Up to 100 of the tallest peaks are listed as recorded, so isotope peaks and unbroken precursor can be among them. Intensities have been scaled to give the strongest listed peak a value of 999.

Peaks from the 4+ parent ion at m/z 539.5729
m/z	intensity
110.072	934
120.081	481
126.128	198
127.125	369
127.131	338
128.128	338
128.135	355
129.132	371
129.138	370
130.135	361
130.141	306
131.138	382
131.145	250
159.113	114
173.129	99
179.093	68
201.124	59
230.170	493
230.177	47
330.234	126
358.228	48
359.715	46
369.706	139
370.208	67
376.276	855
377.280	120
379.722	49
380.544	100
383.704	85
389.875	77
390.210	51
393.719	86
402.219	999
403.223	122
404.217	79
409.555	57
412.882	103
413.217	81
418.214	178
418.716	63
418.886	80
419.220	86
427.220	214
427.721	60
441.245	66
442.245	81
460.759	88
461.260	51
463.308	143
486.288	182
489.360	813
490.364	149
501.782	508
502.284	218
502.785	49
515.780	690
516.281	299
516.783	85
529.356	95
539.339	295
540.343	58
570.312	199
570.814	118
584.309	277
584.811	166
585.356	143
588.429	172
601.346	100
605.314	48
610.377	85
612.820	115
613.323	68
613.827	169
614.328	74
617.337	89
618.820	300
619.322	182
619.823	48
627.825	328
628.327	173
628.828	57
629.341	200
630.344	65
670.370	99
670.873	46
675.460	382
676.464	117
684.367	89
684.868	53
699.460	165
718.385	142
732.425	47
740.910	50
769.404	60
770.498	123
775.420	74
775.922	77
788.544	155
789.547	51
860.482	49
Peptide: (tmt)-GDVREPFHSILSVLK(tmt)
Certainty: near certain
Modifications: a TMT 6/10/11-plex tag on the N-terminus and a TMT 6/10/11-plex tag on K15 | Molecular formula: C93[13C]8H165N23[15N]2O26 | Calculated monoisotopic mass: 2154.2567 Da | Precursor error: +2.7 ppm | Share of listed intensity explained: 71% | Cleavages seen: 11 of 14 | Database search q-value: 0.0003 | From protein: NAD(P)H-hydrate epimerase (NAXE, Q8NCW5) | Measured neutral mass: 2154.262 Da
Assignments: 376.276: y1, 489.360: y2, 588.429: y3, 675.460: y4, 788.544: y5, 585.356: y13³⁺, 402.219: b2, 393.719: b5²⁺, 442.245: b6²⁺, 515.780: b7²⁺, 584.309: b8²⁺, 389.875: b8³⁺, 627.825: b9²⁺, 418.886: b9³⁺, 684.367: b10²⁺, 740.910: b11²⁺, 769.404: b5-NH3, 618.820: b9-H2O²⁺, 775.420: b12-H2O²⁺, 173.129: internal SI-CO, 201.124: internal SI, 110.072: imm(H), 120.081: imm(F), 230.170: cleaved tag, 126.128: reporter, 127.125: reporter, 127.131: reporter, 128.128: reporter, 128.135: reporter, 129.132: reporter, 129.138: reporter, 130.135: reporter, 130.141: reporter, 131.138: reporter, 131.145: reporter, 377.280: y1 13C, 390.210: b8³⁺ 13C, 403.223: b2 13C, 419.220: b9³⁺ 13C, 490.364: y2 13C, 516.281: b7²⁺ 13C, 516.783: b7²⁺ 13C2, 584.811: b8²⁺ 13C, 619.322: b9-H2O²⁺ 13C, 619.823: b9-H2O²⁺ 13C2, 628.327: b9²⁺ 13C, 628.828: b9²⁺ 13C2, 676.464: y4 13C, 684.868: b10²⁺ 13C, 775.922: b12-H2O²⁺ 13C, 789.547: y5 13C

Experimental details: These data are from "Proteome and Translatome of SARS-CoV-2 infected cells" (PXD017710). Species: Homo sapiens. Recorded for this sample: run type: fraction series; material: cells; fraction: 8. The peptides come from proteins digested with trypsin. Recorded with HCD fragmentation (instrument: Q Exactive HF).